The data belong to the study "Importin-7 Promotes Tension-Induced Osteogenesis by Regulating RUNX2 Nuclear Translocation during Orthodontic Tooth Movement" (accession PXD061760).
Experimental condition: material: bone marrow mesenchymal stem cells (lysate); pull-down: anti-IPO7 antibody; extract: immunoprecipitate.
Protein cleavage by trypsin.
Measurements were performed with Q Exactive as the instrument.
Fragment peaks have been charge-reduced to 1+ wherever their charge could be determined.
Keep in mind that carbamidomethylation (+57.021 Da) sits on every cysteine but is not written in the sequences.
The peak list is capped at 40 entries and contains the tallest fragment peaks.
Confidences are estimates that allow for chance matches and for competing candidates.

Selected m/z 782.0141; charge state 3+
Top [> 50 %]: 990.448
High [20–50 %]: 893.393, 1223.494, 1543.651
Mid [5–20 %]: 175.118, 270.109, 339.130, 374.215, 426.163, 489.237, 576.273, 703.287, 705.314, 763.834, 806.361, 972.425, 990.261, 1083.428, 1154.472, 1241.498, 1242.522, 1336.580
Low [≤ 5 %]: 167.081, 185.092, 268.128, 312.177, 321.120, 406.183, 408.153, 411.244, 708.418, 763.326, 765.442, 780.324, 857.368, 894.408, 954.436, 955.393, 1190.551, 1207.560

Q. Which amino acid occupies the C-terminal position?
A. Arginine, symbol R.

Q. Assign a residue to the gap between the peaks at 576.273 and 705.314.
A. The difference is 129.041, which corresponds to glutamate (E), residue mass 129.043.

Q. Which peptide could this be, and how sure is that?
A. [-17.0265]-QASSSSAESHQASLPSTESDQAR
Confidence: 0.99

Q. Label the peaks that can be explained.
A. 167.081 is internal PS-H2O, 175.118 is y1, 185.092 is internal PS, 270.109 is b3, 339.130 is b4-H2O, 374.215 is y3, 426.163 is b5-H2O, 489.237 is y4, 576.273 is y5, 705.314 is y6, 806.361 is y7, 893.393 is y8, 972.425 is y9-H2O, 990.448 is y9, 1083.428 is b11, 1154.472 is b12, 1190.551 is y11, 1223.494 is b13-H2O, 1241.498 is b13, 1336.580 is b14-H2O

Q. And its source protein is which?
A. LIM domain 7 (Lmo7, A0ABK0LP56), residues 829 to 851 (shared; other genes: 2).